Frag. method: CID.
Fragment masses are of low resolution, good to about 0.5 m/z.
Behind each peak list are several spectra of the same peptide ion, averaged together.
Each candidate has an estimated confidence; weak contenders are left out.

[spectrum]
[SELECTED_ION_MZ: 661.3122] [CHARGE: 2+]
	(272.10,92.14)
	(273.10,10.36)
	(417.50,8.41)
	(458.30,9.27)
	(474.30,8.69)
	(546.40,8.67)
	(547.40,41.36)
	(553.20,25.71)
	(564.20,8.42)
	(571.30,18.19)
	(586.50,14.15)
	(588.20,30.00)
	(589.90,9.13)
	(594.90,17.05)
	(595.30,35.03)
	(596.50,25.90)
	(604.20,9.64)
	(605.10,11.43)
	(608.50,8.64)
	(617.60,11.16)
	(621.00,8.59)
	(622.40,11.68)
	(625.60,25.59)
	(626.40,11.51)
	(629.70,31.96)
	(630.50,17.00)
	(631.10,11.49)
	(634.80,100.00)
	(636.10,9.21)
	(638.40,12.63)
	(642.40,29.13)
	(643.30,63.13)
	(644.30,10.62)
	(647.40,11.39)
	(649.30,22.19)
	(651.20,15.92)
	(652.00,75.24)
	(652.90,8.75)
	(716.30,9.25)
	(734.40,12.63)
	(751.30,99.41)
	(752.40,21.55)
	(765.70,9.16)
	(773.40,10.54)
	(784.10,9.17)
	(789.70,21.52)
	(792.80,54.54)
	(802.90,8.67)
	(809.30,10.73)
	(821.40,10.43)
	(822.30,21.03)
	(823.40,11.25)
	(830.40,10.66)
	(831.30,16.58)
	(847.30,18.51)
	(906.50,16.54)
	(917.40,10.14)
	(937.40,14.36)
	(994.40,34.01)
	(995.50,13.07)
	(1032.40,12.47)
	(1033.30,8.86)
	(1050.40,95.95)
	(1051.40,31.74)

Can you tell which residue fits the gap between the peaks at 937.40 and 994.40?
The gap amounts to 57.00; the matching residue is glycine (G) at residue mass 57.02.

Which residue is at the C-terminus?
Arginine (R)

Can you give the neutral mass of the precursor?
Take the m/z, subtract 1.00728, multiply what remains by 2, and you get 1320.610 Da.

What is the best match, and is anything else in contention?
#1 EVVGWYNSDPR (near certain, 99%)

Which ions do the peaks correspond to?
272.10: y2; 474.30: y4; 547.40: y9++; 553.20: b5-H2O; 571.30: b5; 588.20: y5; 652.00: p-H2O++; 716.30: b6-H2O; 734.40: b6; 751.30: y6; 752.40: y6 isotope; 830.40: b7-H2O; 831.30: b7-NH3; 917.40: b8-H2O; 937.40: y7; 994.40: y8; 995.50: y8 isotope; 1032.40: b9-H2O; 1033.30: b9-H2O isotope; 1050.40: b9; 1051.40: b9 isotope

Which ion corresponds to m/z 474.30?
The peak at m/z 474.30 is the ion y4, which here means the last 4 residues (SDPR), charge 1+.

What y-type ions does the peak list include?
y2, y4, y5, y6, y7, y8 and y9.

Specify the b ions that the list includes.
b5, b6 and b9.

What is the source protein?
Probable NADPH:adrenodoxin oxidoreductase, mitochondrial (arh1, O59710), residues 135 to 145.